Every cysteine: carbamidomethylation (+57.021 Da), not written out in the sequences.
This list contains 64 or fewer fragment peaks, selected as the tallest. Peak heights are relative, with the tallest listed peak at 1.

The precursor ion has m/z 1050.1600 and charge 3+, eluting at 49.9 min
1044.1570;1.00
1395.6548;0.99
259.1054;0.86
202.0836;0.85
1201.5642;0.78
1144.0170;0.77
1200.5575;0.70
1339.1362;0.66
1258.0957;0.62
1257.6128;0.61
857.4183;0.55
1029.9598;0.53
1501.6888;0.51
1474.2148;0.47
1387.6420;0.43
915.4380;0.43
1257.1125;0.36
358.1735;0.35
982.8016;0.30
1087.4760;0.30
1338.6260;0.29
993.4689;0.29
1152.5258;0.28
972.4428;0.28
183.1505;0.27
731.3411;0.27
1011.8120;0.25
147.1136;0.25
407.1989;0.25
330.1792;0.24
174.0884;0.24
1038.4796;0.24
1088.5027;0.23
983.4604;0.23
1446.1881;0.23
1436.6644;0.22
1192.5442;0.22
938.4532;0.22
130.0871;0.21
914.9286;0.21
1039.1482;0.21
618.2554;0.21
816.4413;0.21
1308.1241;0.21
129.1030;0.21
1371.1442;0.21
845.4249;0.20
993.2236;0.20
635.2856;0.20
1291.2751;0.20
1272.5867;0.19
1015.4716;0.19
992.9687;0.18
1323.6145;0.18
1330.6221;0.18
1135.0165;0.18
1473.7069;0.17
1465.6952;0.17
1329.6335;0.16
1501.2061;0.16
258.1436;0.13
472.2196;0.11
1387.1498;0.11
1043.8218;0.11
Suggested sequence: NSGVNYLILDDDDRERPWEPAAAQM[+15.9949]EK, tentative; alternatively NSGVNYLILDDDDRERPW[+15.9949]EPAAAQMEK, doubtful
Localization is not certain.
Protein: Breast cancer anti-estrogen resistance protein 3 (BCAR3, O75815)
Residues: 470-496
Species: Homo sapiens
Measured neutral mass: 3147.458 Da
Identified fragments under the best match:
147.1136,y(1)
915.4380,y(15)++
1257.6128,y(21)++
1339.1362,y(22)++
1474.2148,y(25)++
202.0836,b(2)
259.1054,b(3)
358.1735,b(4)
472.2196,b(5)
635.2856,b(6)
938.4532,b(16)++
1501.6888,b(26)++
129.1030,y(1)-H2O
130.0871,y(1)-NH3
258.1436,y(2)-H2O
972.4428,y(9)-H2O
1192.5442,y(20)-NH3++
1330.6221,y(22)-NH3++
1387.1498,y(23)-H2O++
1387.6420,y(23)-NH3++
1465.6952,y(25)-NH3++
618.2554,b(6)-NH3
731.3411,b(7)-NH3
174.0884,a(2)
330.1792,a(4)
1044.1570,prec-H2O+++

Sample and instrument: Sampled organism(s): Homo sapiens. Enzyme: trypsin. Fragmentation type: HCD.